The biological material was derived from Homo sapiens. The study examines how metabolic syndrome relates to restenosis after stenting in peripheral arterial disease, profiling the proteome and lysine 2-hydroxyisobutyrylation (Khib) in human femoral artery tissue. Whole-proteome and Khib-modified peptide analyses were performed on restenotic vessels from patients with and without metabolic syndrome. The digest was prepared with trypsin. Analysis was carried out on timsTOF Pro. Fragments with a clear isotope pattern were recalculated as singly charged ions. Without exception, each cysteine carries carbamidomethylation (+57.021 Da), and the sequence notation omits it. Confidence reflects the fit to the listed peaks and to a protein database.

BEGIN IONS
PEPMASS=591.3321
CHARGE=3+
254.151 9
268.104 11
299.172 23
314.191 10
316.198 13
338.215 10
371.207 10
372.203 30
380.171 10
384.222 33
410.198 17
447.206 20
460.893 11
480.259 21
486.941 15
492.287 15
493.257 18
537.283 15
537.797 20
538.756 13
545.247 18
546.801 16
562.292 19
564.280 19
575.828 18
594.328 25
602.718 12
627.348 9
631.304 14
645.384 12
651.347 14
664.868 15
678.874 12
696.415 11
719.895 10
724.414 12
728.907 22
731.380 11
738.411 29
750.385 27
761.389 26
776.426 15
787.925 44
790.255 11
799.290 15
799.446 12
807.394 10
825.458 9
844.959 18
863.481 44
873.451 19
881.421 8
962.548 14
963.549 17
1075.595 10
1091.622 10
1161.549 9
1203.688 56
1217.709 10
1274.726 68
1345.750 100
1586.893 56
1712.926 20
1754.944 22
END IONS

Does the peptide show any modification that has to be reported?
No.

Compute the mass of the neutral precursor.
Mass (neutral) 1770.974 Da, computed as (m/z − 1.00728) × 3.

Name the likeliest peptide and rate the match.
ANLQAALQVLELHHSK
Estimated confidence: 99%

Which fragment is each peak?
371.207: y3 | 750.385: y6 | 863.481: y7 | 962.548: y8 | 1203.688: y10 | 1274.726: y11 | 1345.750: y12 | 1586.893: y14 | 299.172: b3 | 537.283: y9-NH3²⁺ | 664.868: y12-NH3²⁺ | 728.907: y13-NH3²⁺ | 410.198: b4-NH3 | 480.259: b5-H2O | 963.549: y8 M+1

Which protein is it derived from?
Vam6/Vps39-like protein (VPS39, Q96JC1), residues 766 to 781.

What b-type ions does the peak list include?
b3.